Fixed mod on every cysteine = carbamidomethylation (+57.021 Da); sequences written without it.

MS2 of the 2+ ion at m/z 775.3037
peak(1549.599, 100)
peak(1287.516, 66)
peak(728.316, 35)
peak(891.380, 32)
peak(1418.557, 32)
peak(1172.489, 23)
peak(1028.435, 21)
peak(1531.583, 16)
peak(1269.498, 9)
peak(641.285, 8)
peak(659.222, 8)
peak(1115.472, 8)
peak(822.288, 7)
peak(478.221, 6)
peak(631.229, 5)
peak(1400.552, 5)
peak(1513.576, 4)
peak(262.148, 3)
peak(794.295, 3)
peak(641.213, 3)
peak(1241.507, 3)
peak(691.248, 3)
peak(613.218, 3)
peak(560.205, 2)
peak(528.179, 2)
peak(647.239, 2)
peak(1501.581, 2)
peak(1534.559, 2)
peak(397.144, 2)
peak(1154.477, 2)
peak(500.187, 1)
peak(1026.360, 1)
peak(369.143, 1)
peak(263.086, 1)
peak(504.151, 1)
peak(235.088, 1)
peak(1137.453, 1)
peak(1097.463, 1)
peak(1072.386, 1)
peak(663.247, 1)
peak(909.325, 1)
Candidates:
1. MMN(+0.98)GSHYSYSESR (confidence 0.99)
Error: -2.9 ppm; Bond coverage: 10 of 12; Protein match: Parkinson disease protein 7 homolog (Park7, Q99LX0); Residues whose order the peaks leave open: S10-E11, S12-R13
Assigned peaks:
- p, 1549.599
- y11, 1287.516
- y6, 728.316
- y7, 891.380
- y12, 1418.557
- y10, 1172.489
- y8, 1028.435
- y11-18, 1269.498
- y5, 641.285
- b6, 659.222
- y9, 1115.472
- b7, 822.288
- y4, 478.221
- a6, 631.229
- y12-18, 1400.552
- y2, 262.148
- a7, 794.295
- b6-18, 641.213
- b9-17^2, 528.179
- internal N(+0.98)GSH, 397.144
- y10-18, 1154.477
- b2, 263.086
- b5-18, 504.151
- a2, 235.088
- y9-18, 1097.463
- b9, 1072.386
- b8, 909.325

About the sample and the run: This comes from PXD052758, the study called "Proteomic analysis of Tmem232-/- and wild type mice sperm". The biological source of the sample is Mus musculus. Experimental condition: material: sperm from caudal epididymis; time: 8 weeks old; multiplexed genotypes: Tmem232 knockout and wild type. The sample was digested using trypsin. Instrument | timsTOF Pro. Processing: isotope clusters collapsed and converted to charge 1; other peaks left as measured.